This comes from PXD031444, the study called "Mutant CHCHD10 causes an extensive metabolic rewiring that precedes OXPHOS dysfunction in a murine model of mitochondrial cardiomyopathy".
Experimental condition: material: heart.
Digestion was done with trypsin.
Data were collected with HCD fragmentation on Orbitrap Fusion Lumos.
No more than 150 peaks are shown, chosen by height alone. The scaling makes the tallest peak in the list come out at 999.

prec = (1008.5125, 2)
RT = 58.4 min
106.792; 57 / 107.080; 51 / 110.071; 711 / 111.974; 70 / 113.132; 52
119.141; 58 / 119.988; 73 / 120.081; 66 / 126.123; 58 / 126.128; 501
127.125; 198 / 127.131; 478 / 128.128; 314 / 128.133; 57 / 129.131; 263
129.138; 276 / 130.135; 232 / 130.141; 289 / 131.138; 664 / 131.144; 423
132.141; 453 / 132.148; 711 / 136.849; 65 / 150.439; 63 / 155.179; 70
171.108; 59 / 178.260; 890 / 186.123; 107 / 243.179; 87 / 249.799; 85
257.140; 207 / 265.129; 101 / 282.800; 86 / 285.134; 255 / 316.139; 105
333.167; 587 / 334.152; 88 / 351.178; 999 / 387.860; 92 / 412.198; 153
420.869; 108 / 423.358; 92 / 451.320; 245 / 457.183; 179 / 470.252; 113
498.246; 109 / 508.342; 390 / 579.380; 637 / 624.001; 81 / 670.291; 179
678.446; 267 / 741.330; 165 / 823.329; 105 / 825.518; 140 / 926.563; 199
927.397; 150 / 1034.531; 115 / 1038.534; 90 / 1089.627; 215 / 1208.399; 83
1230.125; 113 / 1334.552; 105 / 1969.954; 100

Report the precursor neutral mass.
In daltons, 2015.010, from (m/z − 1.00728) × 2.

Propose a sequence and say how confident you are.
* NVHFGDAADYTFVAGK[+304.2071] | high

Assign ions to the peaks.
351.18 = b3+, 110.07 = Imm-H, 132.15 = tag reporter, 131.14 = tag reporter, 579.38 = y3+, 333.17 = b3-H2O+, 126.13 = tag reporter, 127.13 = tag reporter, 132.14 = tag reporter, 131.14 = tag reporter, 508.34 = y2+, 128.13 = tag reporter, 130.14 = tag reporter, 129.14 = tag reporter, 678.45 = y4+, 129.13 = tag reporter, 285.13 = int. HF, 451.32 = y1+, 130.14 = tag reporter, 1089.63 = y7+, 257.14 = int. HF-CO, 926.56 = y6+, 127.13 = tag reporter, 670.29 = b6+, 457.18 = int. HFGD, 741.33 = b7+, 927.40 = b9+, 825.52 = y5+, 470.25 = a4+, 498.25 = b4+, 186.12 = a2+, 334.15 = b3-NH3+, 120.08 = Imm-F, 126.12 = tag reporter, 128.13 = tag reporter

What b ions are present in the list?
b3, b4, b6, b7 and b9.